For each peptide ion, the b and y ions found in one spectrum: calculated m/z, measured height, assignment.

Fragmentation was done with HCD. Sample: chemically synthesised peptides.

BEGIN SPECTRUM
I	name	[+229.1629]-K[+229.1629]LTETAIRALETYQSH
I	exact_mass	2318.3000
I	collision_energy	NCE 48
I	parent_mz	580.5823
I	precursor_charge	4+
m/z|RelativeIntensity %|label
156.077|100|y_1
243.109|17|y_2
294.218|10|b_1++
350.760|5|b_2++
401.284|6|b_3++
457.962|4|b_8+++
465.805|11|b_4++
481.641|1|b_9+++
516.329|13|b_5++
519.336|2|b_10+++
551.847|19|b_6++
562.350|4|b_11+++
587.428|3|b_1
608.389|6|b_7++
686.440|2|b_8++
843.022|2|b_11++
1031.650|1|b_5
1102.687|1|b_6
END SPECTRUM

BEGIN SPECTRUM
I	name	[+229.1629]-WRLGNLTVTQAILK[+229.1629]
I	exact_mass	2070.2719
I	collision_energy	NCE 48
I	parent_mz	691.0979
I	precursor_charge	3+
m/z|RelativeIntensity %|label
286.679|8|b_2++
371.732|3|b_4++
376.276|100|y_1
416.250|11|b_1
428.753|29|b_5++
485.295|12|b_6++
489.360|86|y_2
535.819|32|b_7++
572.351|7|b_2
585.353|11|b_8++
602.444|25|y_3
635.877|9|b_9++
673.481|21|y_4
699.906|8|b_10++
735.425|2|b_11++
742.456|4|b_4
801.540|3|y_5
828.522|3|y_13++
856.499|11|b_5
902.587|4|y_6
969.583|3|b_6
1070.631|5|b_7
1169.699|2|b_8
1270.747|2|b_9
1398.806|1|b_10
END SPECTRUM

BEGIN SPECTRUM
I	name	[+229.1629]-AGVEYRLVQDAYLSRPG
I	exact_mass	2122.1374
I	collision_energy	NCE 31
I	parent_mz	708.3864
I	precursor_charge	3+
m/z|RelativeIntensity %|label
173.092|26|y_2
301.207|5|b_1
329.193|3|y_3
416.225|5|y_4
453.256|13|b_6++
457.297|7|b_3
509.798|5|b_7++
529.309|6|y_5
559.332|6|b_8++
586.340|57|b_4
623.361|7|b_9++
680.875|100|b_10++
692.373|10|y_6
716.393|19|b_11++
749.403|3|b_5
763.410|48|y_7
769.410|85|y_13++
797.925|24|b_12++
854.467|12|b_13++
878.437|10|y_8
897.983|7|b_14++
911.976|9|y_16++
1006.495|9|y_9
1105.564|4|y_10
1218.648|4|y_11
END SPECTRUM

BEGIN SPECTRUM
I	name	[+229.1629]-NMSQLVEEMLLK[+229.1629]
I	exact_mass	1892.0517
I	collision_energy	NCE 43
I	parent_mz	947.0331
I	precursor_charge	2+
m/z|RelativeIntensity %|label
344.213|99|b_1
376.276|100|y_1
475.254|54|b_2
489.360|46|y_2
562.286|49|b_3
602.444|22|y_3
690.344|99|b_4
733.484|17|y_4
775.430|19|y_11++
803.428|75|b_5
862.527|18|y_5
902.497|40|b_6
991.570|12|y_6
1031.539|32|b_7
1090.638|12|y_7
1160.582|37|b_8
1203.722|7|y_8
1291.622|15|b_9
END SPECTRUM

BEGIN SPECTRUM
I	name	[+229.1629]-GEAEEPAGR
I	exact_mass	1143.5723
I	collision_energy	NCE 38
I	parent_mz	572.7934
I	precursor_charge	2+
m/z|RelativeIntensity %|label
175.119|36|y_1
400.230|100|y_4
416.234|18|b_2
487.271|15|b_3
529.273|25|y_5
616.314|50|b_4
658.315|6|y_6
729.353|16|y_7
745.357|95|b_5
842.409|7|b_6
913.446|16|b_7
970.468|11|b_8
END SPECTRUM

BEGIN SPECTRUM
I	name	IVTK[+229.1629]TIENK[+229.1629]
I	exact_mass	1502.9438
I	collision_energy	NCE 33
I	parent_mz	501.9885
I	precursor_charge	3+
m/z|RelativeIntensity %|label
213.160|21|b_2
336.236|5|b_4++
376.276|21|y_1
490.319|26|y_2
595.879|13|y_6++
619.361|100|y_3
646.403|54|y_7++
671.465|4|b_4
695.937|8|y_8++
732.445|19|y_4
772.513|8|b_5
833.493|11|y_5
END SPECTRUM

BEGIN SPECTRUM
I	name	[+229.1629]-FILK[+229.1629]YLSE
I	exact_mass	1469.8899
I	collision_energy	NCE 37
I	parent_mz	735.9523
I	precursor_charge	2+
m/z|RelativeIntensity %|label
235.092|9|y_2
377.239|67|b_1
480.836|64|b_4++
490.323|58|b_2
562.368|100|b_5++
603.407|37|b_3
618.910|82|b_6++
662.426|40|b_7++
868.498|27|y_5
981.582|32|y_6
1094.666|24|y_7
END SPECTRUM

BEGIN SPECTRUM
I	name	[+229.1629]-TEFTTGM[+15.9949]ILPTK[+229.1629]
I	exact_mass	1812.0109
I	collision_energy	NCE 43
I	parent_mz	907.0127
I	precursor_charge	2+
m/z|RelativeIntensity %|label
331.218|26|b_1
376.276|59|y_1
460.260|45|b_2
477.323|7|y_2
574.376|100|y_3
607.329|27|b_3
687.460|20|y_4
708.377|17|b_4
809.424|9|b_5
866.446|30|b_6
1013.481|7|b_7
END SPECTRUM